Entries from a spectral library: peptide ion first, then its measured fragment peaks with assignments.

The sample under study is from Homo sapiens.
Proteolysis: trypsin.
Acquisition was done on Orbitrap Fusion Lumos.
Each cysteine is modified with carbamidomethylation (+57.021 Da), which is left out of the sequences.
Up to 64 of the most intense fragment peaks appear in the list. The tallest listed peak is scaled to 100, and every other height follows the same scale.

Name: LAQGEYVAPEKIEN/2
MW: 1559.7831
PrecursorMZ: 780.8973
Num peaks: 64
138.054 6
147.113 6
157.097 7
157.133 5 a(2)
159.091 4
175.119 6
178.217 17
185.129 7 b(2)
200.101 4
204.087 7
212.102 6
213.087 4
218.150 10
221.129 4
227.102 6
240.135 6
244.093 6 y(2)-H2O
249.124 10
274.122 7
276.102 100
290.150 4
313.189 6 b(3)
315.130 6
327.994 4
355.197 19
377.146 4
416.164 12
419.122 5
426.238 6
430.231 13
461.171 5
468.280 9
488.252 12
503.285 7 y(4)
506.258 7
513.269 4
532.219 6
539.321 6
597.328 10
633.311 4
642.310 6
645.762 4
648.309 5
651.288 5
668.360 4
721.325 6
729.383 29 y(6)
731.366 6
763.364 13
783.417 6
800.420 18 y(7)
801.434 11
844.458 36
899.486 8 y(8)
963.447 5
1021.445 6
1030.544 12
1062.563 9 y(9)
1116.536 5
1159.581 10
1248.605 13 y(11)
1288.632 6
1377.603 5
1391.594 5
Certainty: near certain